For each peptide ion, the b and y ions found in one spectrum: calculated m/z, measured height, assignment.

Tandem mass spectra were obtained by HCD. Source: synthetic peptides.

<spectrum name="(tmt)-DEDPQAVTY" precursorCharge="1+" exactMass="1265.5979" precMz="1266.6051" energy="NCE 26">
<mzs>345.1971 474.2397 589.2667 678.3457 686.3195 814.3781 885.4152 984.4836 1085.5312</mzs>
<intensities>30 50 1000 80 20 140 360 600 220</intensities>
<annotation>"b1" "b2" "b3" "y6" "b4" "b5" "b6" "b7" "b8"</annotation>
</spectrum>

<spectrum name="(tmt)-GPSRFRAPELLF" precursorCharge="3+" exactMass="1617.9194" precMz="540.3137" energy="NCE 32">
<mzs>166.0863 279.1703 314.1924 465.7772 471.2765 614.3434 670.8854 727.4275 992.5564</mzs>
<intensities>722 222 111 111 56 1000 722 333 56</intensities>
<annotation>"y1" "y2" "b4(2+)" "b6(2+)" "b3" "b9(2+)" "b10(2+)" "b11(2+)" "y8"</annotation>
</spectrum>

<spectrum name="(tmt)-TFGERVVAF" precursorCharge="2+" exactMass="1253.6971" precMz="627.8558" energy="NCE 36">
<mzs>166.0863 237.1234 331.2179 410.7294 460.2636 478.2863 509.7978 535.3077 545.3163 591.3613 664.3503 720.4039 777.4254 820.4515 924.4938</mzs>
<intensities>426 312 377 1000 229 410 328 377 377 295 558 49 328 66 656</intensities>
<annotation>"y1" "y2" "b1" "b5(2+)" "b6(2+)" "b2" "b7(2+)" "b3" "b8(2+)" "y5" "b4" "y6" "y7" "b5" "y8"</annotation>
</spectrum>

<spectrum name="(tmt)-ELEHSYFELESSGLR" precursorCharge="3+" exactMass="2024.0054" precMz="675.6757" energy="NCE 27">
<mzs>175.1190 345.2245 359.2128 369.7028 413.2188 432.2565 494.7505 519.2885 568.2847 600.7984 601.3395 632.8060 648.3311 689.3480 738.3984 753.8693 761.4152 825.4304 890.4578 1037.5262 1200.5895 1287.6216</mzs>
<intensities>80 40 20 670 1000 90 460 360 300 30 380 690 550 180 140 100 410 70 390 370 140 90</intensities>
<annotation>"y1" "y3" "b1" "b4(2+)" "b5(2+)" "y4" "b6(2+)" "y5" "b7(2+)" "y10(2+)" "b3" "b8(2+)" "y6" "b9(2+)" "b4" "b10(2+)" "y7" "b5" "y8" "y9" "y10" "y11"</annotation>
</spectrum>

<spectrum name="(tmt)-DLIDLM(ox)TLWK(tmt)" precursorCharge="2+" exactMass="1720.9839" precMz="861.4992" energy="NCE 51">
<mzs>345.1971 376.2757 458.2812 562.3550 571.3653 675.4391 686.3922 799.4763</mzs>
<intensities>1000 170 320 90 120 70 440 50</intensities>
<annotation>"b1" "y1" "b2" "y2" "b3" "y3" "b4" "b5"</annotation>
</spectrum>

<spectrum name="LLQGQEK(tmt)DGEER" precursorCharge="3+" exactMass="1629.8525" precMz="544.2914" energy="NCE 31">
<mzs>175.1190 227.1754 304.1616 355.2340 433.2041 481.7589 490.2256 546.2802 605.2526 610.3094 638.8202 702.8495 759.3915</mzs>
<intensities>80 170 110 40 10 110 170 160 80 90 960 1000 200</intensities>
<annotation>"y1" "b2" "y2" "b3" "y3" "y6(2+)" "y4" "y7(2+)" "y5" "y8(2+)" "y9(2+)" "y10(2+)" "y11(2+)"</annotation>
</spectrum>

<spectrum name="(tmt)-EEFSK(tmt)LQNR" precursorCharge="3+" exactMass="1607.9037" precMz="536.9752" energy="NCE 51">
<mzs>175.1190 289.1619 359.2128 417.2205 488.2554 530.3045 540.3105 635.3238 722.3558</mzs>
<intensities>1000 170 620 170 890 180 170 340 300</intensities>
<annotation>"y1" "y2" "b1" "y3" "b2" "y4" "b5(2+)" "b3" "b4"</annotation>
</spectrum>

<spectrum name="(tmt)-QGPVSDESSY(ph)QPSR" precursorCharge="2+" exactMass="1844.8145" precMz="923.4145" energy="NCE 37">
<mzs>175.1190 262.1510 358.2288 359.2037 415.2502 487.2623 512.3030 611.3714 698.4034 730.2920 813.4304 817.3240 904.3560 942.4730 1029.5050 1033.3987 1116.5371 1148.4255 1235.4576 1359.5667 1431.5787 1487.6252 1488.6002 1671.7101</mzs>
<intensities>320 50 1000 450 490 100 60 260 110 40 450 60 230 160 100 260 60 70 150 40 100 70 240 60</intensities>
<annotation>"y1" "y2" "b1" "y3" "b2" "y4" "b3" "b4" "b5" "y5" "b6" "y6" "y7" "b7" "b8" "y8" "b9" "y9" "y10" "b10" "y12" "b11" "y13" "b13"</annotation>
</spectrum>

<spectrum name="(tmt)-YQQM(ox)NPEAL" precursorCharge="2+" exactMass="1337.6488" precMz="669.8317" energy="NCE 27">
<mzs>132.1019 203.1390 393.2336 429.2344 521.2921 543.2773 649.3507 796.3861 910.4290 1136.5244</mzs>
<intensities>30 120 40 270 100 30 170 270 1000 80</intensities>
<annotation>"y1" "y2" "b1" "y4" "b2" "y5" "b3" "b4" "b5" "b7"</annotation>
</spectrum>

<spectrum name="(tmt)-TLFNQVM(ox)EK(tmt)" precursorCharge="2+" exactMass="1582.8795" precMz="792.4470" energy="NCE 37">
<mzs>331.2179 376.2757 444.3019 505.3183 591.3704 652.3537 705.4133 751.4221 833.4719 879.4807 932.5403 993.5236 1140.5920 1208.6183 1253.6761</mzs>
<intensities>1000 660 810 370 500 70 460 150 730 20 380 30 20 20 10</intensities>
<annotation>"b1" "y1" "b2" "y2" "b3" "y3" "b4" "y4" "b5" "y5" "b6" "y6" "y7" "b8" "y8"</annotation>
</spectrum>

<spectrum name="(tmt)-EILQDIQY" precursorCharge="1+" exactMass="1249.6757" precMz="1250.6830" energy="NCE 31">
<mzs>310.1397 359.2128 472.2969 585.3809 713.4395 828.4664 941.5505 1069.6091</mzs>
<intensities>20 460 510 390 230 1000 190 70</intensities>
<annotation>"y2" "b1" "b2" "b3" "b4" "b5" "b6" "b7"</annotation>
</spectrum>

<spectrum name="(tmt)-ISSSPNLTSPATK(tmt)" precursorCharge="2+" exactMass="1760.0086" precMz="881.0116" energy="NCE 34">
<mzs>343.2543 376.2757 430.2863 477.3234 517.3184 579.3400 604.3503 645.4133 732.4453 815.4460 833.4930 928.5301 946.5771 1029.5778 1060.6200 1116.6099 1157.6727 1244.7048 1284.6997 1331.7368 1385.7474 1418.7688</mzs>
<intensities>560 420 270 290 330 40 700 1000 500 240 370 240 120 230 50 280 600 140 70 110 60 280</intensities>
<annotation>"b1" "y1" "b2" "y2" "b3" "y9(2+)" "b4" "y4" "y5" "b6" "y6" "b7" "y7" "b8" "y8" "b9" "y9" "y10" "b11" "y11" "b12" "y12"</annotation>
</spectrum>

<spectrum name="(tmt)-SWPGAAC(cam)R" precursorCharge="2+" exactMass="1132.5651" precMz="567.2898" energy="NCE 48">
<mzs>175.1190 239.1156 317.2022 335.1496 406.1867 477.2238 503.2816 534.2453 600.3343 631.2980 657.3558 728.3929 799.4300 817.3774</mzs>
<intensities>820 30 1000 100 90 90 550 140 20 440 380 190 30 50</intensities>
<annotation>"y1" "y4(2+)" "b1" "y2" "y3" "y4" "b2" "y5" "b3" "y6" "b4" "b5" "b6" "y7"</annotation>
</spectrum>

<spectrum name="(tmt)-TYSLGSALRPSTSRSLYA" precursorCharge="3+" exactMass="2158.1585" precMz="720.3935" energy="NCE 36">
<mzs>253.1183 331.2179 491.2536 494.2812 569.3042 581.3132 589.8402 625.8462 694.3973 696.3675 704.8808 732.4064 733.3915 751.4188 775.9224 789.9335 797.4152 833.4496 838.4508 884.4472 909.4879 914.9813 981.5000 1022.5720</mzs>
<intensities>420 300 130 200 60 450 560 30 250 120 30 70 130 310 120 60 90 170 310 130 390 150 1000 100</intensities>
<annotation>"y2" "b1" "y9(2+)" "b2" "y10(2+)" "b3" "b9(2+)" "y11(2+)" "b4" "y6" "y13(2+)" "b12(2+)" "y14(2+)" "b5" "b13(2+)" "y15(2+)" "y7" "y16(2+)" "b6" "y8" "b7" "y17(2+)" "y9" "b8"</annotation>
</spectrum>